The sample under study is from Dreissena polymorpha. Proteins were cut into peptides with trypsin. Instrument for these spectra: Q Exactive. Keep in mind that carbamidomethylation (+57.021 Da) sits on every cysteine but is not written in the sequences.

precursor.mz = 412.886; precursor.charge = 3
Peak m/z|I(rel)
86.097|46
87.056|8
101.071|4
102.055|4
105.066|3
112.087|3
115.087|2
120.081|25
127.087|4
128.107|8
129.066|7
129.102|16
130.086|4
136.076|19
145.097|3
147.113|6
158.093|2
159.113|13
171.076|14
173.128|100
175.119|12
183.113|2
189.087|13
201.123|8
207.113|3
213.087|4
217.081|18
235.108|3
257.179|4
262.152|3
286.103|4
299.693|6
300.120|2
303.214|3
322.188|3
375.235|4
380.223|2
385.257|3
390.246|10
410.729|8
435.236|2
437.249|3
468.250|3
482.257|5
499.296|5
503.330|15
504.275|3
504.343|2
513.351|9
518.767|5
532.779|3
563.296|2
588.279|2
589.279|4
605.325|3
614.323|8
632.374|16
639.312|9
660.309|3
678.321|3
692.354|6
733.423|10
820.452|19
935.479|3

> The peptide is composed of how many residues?
It has 11 residues.

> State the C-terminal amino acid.
Lysine, symbol K.

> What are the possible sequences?
SITDSTELSRK, almost certain, 99%

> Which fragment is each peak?
- 147.113: y1
- 303.214: y2
- 390.246: y3
- 503.330: y4
- 632.374: y5
- 733.423: y6
- 820.452: y7
- 410.729: y7 2+
- 935.479: y8
- 518.767: y9 2+
- 201.123: b2
- 129.102: y1-H2O
- 130.086: y1-NH3
- 183.113: b2-H2O
- 173.128: a2
- 171.076: internal ST-H2O
- 189.087: internal ST
- 217.081: internal TD
- 86.097: immonium L/I
- 102.055: immonium E
- 112.087: immonium R-NH3

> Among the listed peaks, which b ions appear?
b2.

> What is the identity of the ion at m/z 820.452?
The annotation at m/z 820.452 is y7, which stands for the last 7 residues (STELSRK), charge 1+.

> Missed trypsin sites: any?
The count is 1, after R10.

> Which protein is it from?
Dyp-type peroxidase C-terminal domain-containing protein (DPMN_065845, A0A9D4BSD4), residues 279 to 289.